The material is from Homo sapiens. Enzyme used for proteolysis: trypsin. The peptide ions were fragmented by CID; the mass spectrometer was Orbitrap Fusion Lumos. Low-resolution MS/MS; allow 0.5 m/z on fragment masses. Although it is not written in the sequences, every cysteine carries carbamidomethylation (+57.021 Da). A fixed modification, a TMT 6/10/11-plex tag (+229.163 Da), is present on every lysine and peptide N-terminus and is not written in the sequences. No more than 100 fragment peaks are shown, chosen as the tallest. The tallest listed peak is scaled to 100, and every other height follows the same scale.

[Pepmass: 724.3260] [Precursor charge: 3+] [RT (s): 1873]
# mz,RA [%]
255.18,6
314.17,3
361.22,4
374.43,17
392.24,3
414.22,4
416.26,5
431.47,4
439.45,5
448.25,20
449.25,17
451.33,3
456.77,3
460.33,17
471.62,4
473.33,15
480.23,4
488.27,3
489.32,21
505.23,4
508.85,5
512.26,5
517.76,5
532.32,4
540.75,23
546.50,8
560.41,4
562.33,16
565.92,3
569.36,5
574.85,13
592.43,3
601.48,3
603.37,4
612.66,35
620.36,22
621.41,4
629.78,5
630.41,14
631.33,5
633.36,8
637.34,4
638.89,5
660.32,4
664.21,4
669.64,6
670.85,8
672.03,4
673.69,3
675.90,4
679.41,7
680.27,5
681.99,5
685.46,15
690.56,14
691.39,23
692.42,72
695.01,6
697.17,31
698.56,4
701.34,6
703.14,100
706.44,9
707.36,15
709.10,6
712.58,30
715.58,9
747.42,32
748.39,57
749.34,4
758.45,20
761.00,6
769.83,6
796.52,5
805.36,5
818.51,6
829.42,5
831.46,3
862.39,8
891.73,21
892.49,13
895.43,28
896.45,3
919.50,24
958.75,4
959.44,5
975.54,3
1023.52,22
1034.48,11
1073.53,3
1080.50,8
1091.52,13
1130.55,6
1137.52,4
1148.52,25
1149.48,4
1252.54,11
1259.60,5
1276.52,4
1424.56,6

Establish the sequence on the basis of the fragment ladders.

The precursor at m/z 724.3260, charge 3+, has a neutral mass of 2169.956 Da.

With water plus a proton (19.018) as the starting point, the y ladder from the C-terminus reads:
y2 255.18: +236.16 = possibly H + V (order not shown)
y3 392.24: +137.06 = H
y4 449.25: +57.01 = G
y5 562.33: +113.08 = L/I
y6 633.36: +71.03 = A
y7 690.56: +57.20 = G
y8 747.42: +56.86 = G
y9 862.39: +114.97 = D
y10 919.50: +57.11 = G
y11 1034.48: +114.98 = D
y12 1091.52: +57.04 = G
y13 1148.52: +57.00 = G
y14 1276.52: +128.00 = Q
The gap from the last y ion to the whole peptide (MH+) is 894.44, which corresponds to residues left unassigned

b ions: N-terminus first, starting mass one proton (1.007):
b1 361.22: +360.21 = M with the terminal +229.16
b2 489.32: +128.10 = Q
b3 620.36: +131.04 = M
b4 748.39: +128.03 = Q
b5 895.43: +147.04 = a mass that would fit F, or M(+15.99)
b6 1023.52: +128.09 = Q
b7 1080.50: +56.98 = G
b8 1137.52: +57.02 = G
b9 1252.54: +115.02 = D
b11 1424.56: +172.02 = possibly A + T, or D + G (order not shown)

So far the sequence reads MQMQ(147.04 Da)QGGDGDGGALGH(236.16 Da), with masses in place of the unread parts. Any L could be I.

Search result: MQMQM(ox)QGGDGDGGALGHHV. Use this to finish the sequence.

M(ox) weighs 147.035, for the gap of 147.04.
HV weighs 236.127, for the gap of 236.16.
Calculated mass 2169.956 Da; observed 2169.956 Da.

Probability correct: 85%
Competing matches: MQM(ox)QMQGGDGDGGALGHHV (prob. 10%)
Identified fragments (top candidate): {"748.39": "b4", "747.42": "y8", "712.58": "y15^2", "895.43": "b5", "1148.52": "y13", "919.50": "y10", "540.75": "b7^2", "620.36": "b3", "1023.52": "b6", "489.32": "b2", "448.25": "b5^2", "374.43": "y8^2", "449.25": "y4", "460.33": "y10^2", "562.33": "y5", "685.46": "b18^3", "690.56": "y7", "1091.52": "y12", "574.85": "y13^2", "1034.48": "y11", "1252.54": "b9", "862.39": "y9", "546.50": "y12^2", "633.36": "y6", "1080.50": "b7", "769.83": "b13^2", "1424.56": "b11", "1130.55": "y13-H2O", "255.18": "y2", "1259.60": "y14-NH3", "638.89": "y14^2", "517.76": "y11^2", "805.36": "b14^2", "361.22": "b1", "749.34": "b4 isotope", "1276.52": "y14", "621.41": "b3 isotope", "1137.52": "b8", "1149.48": "y13 isotope", "896.45": "b5 isotope", "392.24": "y3", "1073.53": "y12-H2O", "592.43": "a3"}